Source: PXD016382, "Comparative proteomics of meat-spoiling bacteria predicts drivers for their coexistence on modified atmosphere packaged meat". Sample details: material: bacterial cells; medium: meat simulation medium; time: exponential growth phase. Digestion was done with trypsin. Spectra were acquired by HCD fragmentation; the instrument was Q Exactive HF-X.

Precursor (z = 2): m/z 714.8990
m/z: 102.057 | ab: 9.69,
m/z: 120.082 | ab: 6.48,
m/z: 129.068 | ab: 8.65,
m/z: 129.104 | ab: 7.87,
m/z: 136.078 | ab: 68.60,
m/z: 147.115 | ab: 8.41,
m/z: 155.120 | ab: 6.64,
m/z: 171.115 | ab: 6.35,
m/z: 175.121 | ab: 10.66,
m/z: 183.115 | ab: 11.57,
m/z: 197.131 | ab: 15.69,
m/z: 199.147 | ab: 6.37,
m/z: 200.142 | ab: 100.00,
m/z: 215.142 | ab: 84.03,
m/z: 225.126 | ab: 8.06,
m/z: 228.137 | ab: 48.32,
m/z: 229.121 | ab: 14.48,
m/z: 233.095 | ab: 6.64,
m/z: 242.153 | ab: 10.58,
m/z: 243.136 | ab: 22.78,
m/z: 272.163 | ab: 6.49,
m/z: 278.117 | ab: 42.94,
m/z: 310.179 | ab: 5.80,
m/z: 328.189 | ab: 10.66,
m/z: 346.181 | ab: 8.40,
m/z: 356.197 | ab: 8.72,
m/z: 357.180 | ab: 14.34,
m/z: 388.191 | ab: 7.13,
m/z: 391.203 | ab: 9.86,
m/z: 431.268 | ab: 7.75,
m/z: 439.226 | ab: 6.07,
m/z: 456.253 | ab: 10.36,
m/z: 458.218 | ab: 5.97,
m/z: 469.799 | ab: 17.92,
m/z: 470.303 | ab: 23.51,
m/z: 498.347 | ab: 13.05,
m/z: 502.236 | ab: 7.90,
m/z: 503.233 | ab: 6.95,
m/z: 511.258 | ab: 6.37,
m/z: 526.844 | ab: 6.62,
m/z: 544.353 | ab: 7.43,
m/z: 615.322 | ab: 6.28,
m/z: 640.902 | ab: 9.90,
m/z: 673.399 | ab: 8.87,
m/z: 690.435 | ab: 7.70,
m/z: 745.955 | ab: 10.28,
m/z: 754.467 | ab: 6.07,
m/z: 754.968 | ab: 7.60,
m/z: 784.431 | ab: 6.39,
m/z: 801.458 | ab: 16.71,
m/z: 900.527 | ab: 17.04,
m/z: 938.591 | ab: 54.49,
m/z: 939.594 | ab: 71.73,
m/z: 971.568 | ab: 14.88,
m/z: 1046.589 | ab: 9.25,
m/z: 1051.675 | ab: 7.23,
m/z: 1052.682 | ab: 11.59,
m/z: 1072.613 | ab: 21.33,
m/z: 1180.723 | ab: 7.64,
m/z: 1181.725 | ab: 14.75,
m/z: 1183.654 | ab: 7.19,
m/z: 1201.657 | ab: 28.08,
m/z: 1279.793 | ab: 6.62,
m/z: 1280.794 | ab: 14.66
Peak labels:
147.12 → y1
431.27 → y4
544.35 → y5
673.40 → y6
801.46 → y7
900.53 → y8
971.57 → y9
1072.61 → y10
1201.66 → y11
228.14 → b2
357.18 → b3
129.10 → y1-18
784.43 → y7-17
1183.65 → y11-18
511.26 → b5-18
200.14 → a2
272.16 → internal TAV
102.06 → imm(E)
Suggested sequence: NIETAVQELNGLK
ID confidence: firm
Modified residues: none
Calculated mass: 1427.7620 Da
Mass error: +15.0 ppm
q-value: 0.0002
From protein: Copper chaperone CopZ (copZ, A0A2R7ZU22)
Protein's organism: Carnobacterium divergens
Neutral mass: 1427.783 Da